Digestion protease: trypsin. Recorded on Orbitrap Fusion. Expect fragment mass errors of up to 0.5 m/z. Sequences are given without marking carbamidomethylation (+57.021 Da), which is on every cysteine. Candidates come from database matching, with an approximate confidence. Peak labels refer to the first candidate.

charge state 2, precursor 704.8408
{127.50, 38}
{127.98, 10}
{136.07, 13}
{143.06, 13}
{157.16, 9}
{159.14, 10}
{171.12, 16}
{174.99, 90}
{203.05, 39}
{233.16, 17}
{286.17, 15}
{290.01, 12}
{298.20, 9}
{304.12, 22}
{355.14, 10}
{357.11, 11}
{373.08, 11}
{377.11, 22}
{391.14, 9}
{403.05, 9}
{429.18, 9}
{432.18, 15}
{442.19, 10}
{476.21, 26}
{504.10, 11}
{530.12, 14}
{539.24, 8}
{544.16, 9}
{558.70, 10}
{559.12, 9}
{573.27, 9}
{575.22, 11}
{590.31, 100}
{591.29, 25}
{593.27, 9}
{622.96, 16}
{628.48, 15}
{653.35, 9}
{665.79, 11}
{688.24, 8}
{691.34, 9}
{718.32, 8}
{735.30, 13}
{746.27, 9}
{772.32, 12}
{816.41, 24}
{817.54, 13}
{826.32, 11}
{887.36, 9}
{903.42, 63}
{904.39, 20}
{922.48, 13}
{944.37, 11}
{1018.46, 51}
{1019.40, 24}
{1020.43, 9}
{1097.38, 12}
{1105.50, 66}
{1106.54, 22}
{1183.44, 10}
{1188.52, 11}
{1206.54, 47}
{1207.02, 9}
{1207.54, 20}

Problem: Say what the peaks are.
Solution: {"290.01": "y2 +DR", "377.11": "y3 +S", "476.21": "y4 +V", "590.31": "y5 +N", "816.41": "y7 +LI", "903.42": "y8 +S", "1018.46": "y9 +D", "1105.50": "y10 +S", "1206.54": "y11 +T", "203.05": "b2 +AM", "304.12": "b3 +T", "391.14": "b4 +S", "593.27": "b6 +DS", "157.16": "y1-H2O", "573.27": "y5-NH3", "1188.52": "y11-H2O", "286.17": "b3-H2O", "373.08": "b4-H2O", "575.22": "b6-H2O", "688.24": "b7-H2O", "174.99": "y1 or a2", "591.29": "y5 iso1", "817.54": "y7 iso1", "904.39": "y8 iso1", "1019.40": "y9 iso1", "1106.54": "y10 iso1"}

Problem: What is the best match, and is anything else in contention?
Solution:
#1 AMTSDSLINVSDR, probability 0.99

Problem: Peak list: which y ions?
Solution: y2, y3, y4, y5, y7, y8, y9, y10 and y11.

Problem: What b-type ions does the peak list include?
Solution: b2, b3, b4 and b6.

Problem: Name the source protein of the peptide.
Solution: NYN domain-containing protein (Tery_1805, Q114L2), residues 157 to 169.